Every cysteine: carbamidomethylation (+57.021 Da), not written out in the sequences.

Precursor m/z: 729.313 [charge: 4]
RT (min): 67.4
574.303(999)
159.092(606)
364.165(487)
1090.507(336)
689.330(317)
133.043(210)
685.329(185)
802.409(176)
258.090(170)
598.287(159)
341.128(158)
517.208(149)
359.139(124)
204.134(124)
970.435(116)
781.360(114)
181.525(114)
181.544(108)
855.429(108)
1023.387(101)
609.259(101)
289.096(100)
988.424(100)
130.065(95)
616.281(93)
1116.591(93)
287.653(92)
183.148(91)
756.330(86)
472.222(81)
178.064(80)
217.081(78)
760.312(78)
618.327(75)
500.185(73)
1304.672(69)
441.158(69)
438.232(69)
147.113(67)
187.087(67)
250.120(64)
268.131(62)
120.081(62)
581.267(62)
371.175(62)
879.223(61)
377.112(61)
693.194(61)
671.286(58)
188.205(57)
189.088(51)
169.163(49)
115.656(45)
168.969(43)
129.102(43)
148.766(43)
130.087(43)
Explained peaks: y1 +K at 147.11 | y2 +G at 204.13 | y3 +C at 364.17 | y5 +PI at 574.30 | y5(2+) at 287.65 | y6 +D at 689.33 | y7 +L at 802.41 | y9 +CQ at 1090.51 | y13(2+) at 781.36 | b2 +SE at 217.08 | b3 +C at 377.11 | b10 at 1023.39 | y1-H2O at 129.10 | y1-NH3 at 130.09 | b6-H2O at 693.19 | a2 at 189.09 | int(PC) at 258.09 | int(CQ) at 289.10 | int(PCT-H2O) at 341.13 | int(PCT) at 359.14 | int(PIC) at 371.18 | int(PCTI) at 472.22 | int(CQLD) at 517.21 | int(PCTICQ) at 760.31 | immonium C(cam) at 133.04 | immonium W at 159.09
Matches: {"SECCSSLGAAWGSPCTICQLDPICGK": "high"}
Modifications: only the fixed ones
Elemental formula: C118H188N34O42S5
Explained intensity: 66%
Bonds covered: 11 of 25
Source protein: Fibrillin-1 (Fbn1, Q61554)
Position in protein: 875-900
Organism: Mus musculus
Residues the ladder does not order: S1-E2, C4-A10, W11-S13, P14-I17, C18-Q19, P22-I23

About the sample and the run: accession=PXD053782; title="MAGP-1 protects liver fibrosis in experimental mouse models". Sample: Mus musculus. Sample conditions: material: liver extracellular matrix scaffold; genotype: wild type (Mfap2+/+ littermate); treatment: carbon tetrachloride (CCl4) injection; time: 8 weeks of CCl4; extract: decellularized insoluble matrix, in-solution digest. The protease here was trypsin. Tandem mass spectra were obtained on LTQ Orbitrap Elite by means of HCD fragmentation.